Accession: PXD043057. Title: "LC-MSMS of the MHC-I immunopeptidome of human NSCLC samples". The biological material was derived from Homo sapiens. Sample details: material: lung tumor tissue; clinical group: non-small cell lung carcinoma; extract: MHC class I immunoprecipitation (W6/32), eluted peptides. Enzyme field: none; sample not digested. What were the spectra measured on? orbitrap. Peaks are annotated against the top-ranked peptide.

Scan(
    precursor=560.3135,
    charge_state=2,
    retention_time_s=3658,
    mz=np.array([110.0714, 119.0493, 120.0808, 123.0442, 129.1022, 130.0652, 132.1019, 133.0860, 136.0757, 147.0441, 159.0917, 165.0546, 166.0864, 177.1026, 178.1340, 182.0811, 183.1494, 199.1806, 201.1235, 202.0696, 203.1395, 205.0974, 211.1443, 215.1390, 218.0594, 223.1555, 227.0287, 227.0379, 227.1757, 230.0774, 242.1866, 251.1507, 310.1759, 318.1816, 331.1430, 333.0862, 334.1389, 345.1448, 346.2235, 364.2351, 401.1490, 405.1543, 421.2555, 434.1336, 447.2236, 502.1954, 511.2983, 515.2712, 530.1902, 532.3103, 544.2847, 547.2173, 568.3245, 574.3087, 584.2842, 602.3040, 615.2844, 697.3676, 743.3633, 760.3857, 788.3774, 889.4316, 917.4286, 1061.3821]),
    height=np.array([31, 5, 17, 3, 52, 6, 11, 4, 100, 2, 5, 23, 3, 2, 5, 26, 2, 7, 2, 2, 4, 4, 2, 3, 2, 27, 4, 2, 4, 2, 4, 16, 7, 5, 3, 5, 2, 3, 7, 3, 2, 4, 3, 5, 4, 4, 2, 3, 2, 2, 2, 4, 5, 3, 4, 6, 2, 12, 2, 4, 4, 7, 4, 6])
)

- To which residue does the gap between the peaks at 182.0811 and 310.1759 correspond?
  The difference is 128.0948, which corresponds to lysine (K), residue mass 128.0950.

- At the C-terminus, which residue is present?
  That is tyrosine (Y).

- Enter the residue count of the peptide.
  9 amino acid residues.

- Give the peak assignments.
  y1 (182.0811) | y2 (310.1759) | b2 (251.1507) | b3 (364.2351) | b4 (421.2555) | b5 (568.3245) | b6 (697.3676) | b3-H2O (346.2235) | a2 (223.1555) | internal GF-CO (177.1026) | internal IL-CO (199.1806) | internal GF (205.0974) | internal IL (227.1757) | internal LK (242.1866) | internal LGF (318.1816) | internal GFE (334.1389) | internal LGFE (447.2236) | imm H (110.0714) | imm F (120.0808) | imm Y (136.0757)

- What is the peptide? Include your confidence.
  1. HILGFELKY | 99%

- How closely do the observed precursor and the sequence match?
  The theoretical m/z is 560.3135, which gives an error of 0.0 ppm.

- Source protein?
  WD repeat, SAM and U-box domain-containing protein 1 (WDSUB1, Q8N9V3), residues 223 to 231.